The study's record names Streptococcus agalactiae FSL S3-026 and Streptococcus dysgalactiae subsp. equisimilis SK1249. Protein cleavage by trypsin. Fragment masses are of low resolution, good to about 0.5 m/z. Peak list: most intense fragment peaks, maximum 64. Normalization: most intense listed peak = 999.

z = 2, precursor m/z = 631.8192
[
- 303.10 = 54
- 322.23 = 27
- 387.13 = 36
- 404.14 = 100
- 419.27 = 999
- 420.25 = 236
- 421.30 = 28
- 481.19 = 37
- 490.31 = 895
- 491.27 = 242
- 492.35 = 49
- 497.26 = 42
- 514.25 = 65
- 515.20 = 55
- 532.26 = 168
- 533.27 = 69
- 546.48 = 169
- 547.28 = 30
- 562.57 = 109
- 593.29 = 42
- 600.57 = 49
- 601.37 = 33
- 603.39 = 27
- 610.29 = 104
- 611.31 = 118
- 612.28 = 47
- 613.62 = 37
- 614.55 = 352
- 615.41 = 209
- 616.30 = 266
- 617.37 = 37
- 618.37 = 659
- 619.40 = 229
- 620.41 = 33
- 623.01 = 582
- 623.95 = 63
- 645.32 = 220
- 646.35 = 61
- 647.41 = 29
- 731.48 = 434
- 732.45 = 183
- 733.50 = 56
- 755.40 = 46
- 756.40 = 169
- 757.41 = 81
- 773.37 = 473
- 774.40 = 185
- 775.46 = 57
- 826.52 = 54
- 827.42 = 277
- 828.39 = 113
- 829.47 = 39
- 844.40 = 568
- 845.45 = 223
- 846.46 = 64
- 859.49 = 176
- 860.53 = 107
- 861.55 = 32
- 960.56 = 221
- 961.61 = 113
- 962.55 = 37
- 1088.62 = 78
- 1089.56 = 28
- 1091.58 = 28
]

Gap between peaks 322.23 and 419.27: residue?
The gap amounts to 97.04; the matching residue is proline (P) at residue mass 97.05.

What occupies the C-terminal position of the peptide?
R, arginine.

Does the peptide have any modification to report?
No modification to report.

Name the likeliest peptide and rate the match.
GNMTQIQAPFR
Confidence: 0.99

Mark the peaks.
m/z 419.27: y3
m/z 490.31: y4
m/z 618.37: y5
m/z 623.01: precursor-H2O^2
m/z 844.40: b8
m/z 773.37: b7
m/z 731.48: y6
m/z 827.42: b8-NH3
m/z 491.27: y4 13C
m/z 420.25: y3 13C
m/z 619.40: y5 13C
m/z 845.45: b8 13C
m/z 960.56: y8
m/z 645.32: b6
m/z 774.40: b7 13C
m/z 732.45: y6 13C
m/z 859.49: y7
m/z 546.48: y9^2
m/z 756.40: b7-NH3
m/z 532.26: b5
m/z 828.39: b8-NH3 13C
m/z 961.61: y8 13C
m/z 860.53: y7 13C
m/z 404.14: b4
m/z 757.41: b7-NH3 13C
m/z 1088.62: b10
m/z 533.27: b5 13C
m/z 514.25: b5-H2O
m/z 646.35: b6 13C
m/z 826.52: b8-H2O
m/z 303.10: b3
m/z 755.40: b7-H2O
m/z 387.13: b4-NH3
m/z 1091.58: y9
m/z 1089.56: b10 13C
m/z 603.39: y10^2
m/z 322.23: y2